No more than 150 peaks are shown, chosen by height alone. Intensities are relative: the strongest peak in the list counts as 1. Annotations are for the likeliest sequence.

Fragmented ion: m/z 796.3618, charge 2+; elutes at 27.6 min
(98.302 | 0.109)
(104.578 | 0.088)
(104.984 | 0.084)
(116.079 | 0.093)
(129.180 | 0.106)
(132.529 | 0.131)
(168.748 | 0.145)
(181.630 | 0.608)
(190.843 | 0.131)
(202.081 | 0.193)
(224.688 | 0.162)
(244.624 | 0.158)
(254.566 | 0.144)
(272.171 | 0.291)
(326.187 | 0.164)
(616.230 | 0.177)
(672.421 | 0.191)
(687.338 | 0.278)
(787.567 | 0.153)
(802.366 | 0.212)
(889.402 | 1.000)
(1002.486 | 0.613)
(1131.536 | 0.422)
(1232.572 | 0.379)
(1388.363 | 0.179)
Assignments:
| m/z | ion |
|---|---|
| 202.081 | b_2 |
| 272.171 | y_2 |
| 326.187 | y_3-NH3 |
| 687.338 | y_6 |
| 802.366 | y_7 |
| 889.402 | y_8 |
| 1002.486 | y_9 |
| 1131.536 | y_10 |
| 1232.572 | y_11 |
Putative peptide: NSGTTEISDNETAPR
Probability: 99%
Could also be: nothing close
Modified residues: none; Chemical formula: C62H102N20O29; Calculated mass: 1590.7122 Da; Precursor error: -2.0 ppm; Explained intensity: 57%; Bond coverage: 8 of 14; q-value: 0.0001; Neutral mass: 1590.709 Da

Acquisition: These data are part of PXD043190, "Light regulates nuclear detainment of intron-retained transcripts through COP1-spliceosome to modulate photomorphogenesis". The sample under study is from Arabidopsis thaliana. The sample: genotype: DCS3 overexpression (HA tag); treatment: immunoprecipitation bait DCS3 (HA tag). Enzyme: trypsin. The peptide ions were fragmented by HCD; the mass spectrometer was Orbitrap Fusion.